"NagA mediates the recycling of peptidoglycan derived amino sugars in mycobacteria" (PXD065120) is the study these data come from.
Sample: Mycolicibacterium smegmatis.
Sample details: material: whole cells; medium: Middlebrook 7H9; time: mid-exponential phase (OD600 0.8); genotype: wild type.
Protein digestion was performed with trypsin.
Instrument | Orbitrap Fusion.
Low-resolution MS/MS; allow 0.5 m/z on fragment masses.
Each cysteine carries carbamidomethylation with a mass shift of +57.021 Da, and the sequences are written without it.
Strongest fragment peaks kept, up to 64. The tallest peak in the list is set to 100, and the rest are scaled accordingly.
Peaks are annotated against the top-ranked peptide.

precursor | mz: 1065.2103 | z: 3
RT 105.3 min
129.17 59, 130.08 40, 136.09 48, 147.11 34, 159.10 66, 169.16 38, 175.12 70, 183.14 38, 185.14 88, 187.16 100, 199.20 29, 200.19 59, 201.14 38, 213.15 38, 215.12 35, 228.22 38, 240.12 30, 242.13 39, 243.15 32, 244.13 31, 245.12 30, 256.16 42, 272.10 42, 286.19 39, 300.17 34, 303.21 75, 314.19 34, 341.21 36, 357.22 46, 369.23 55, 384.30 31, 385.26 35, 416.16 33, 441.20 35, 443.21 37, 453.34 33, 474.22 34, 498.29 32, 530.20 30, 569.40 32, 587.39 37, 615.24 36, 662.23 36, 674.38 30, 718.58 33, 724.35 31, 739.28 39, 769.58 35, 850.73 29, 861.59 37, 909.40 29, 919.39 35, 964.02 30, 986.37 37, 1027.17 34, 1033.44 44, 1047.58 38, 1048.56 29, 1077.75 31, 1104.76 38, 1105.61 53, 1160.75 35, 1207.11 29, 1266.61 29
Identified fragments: y1 +K (147.11), y8 (861.59), y10 +AD (1047.58), y11 +L (1160.75), y22²⁺ (1207.11), b2 +AL (185.14), b3 +A (256.16), b4 +L (369.23), b13²⁺ (718.58), y23-H2O²⁺ (1266.61), a3 (228.22), W immonium (159.10), y10 M+1 (1048.56)
Candidate peptides:
#1 ALALQFHPEVDVDLLEGWLADDREGISGK (prob. 90%)
PTMs: none; Precursor error: -0.0 ppm; Residues whose order the peaks leave open: A1-L2, Q5-H7, P8-D13, L14-W18, A20-D21, D22-G28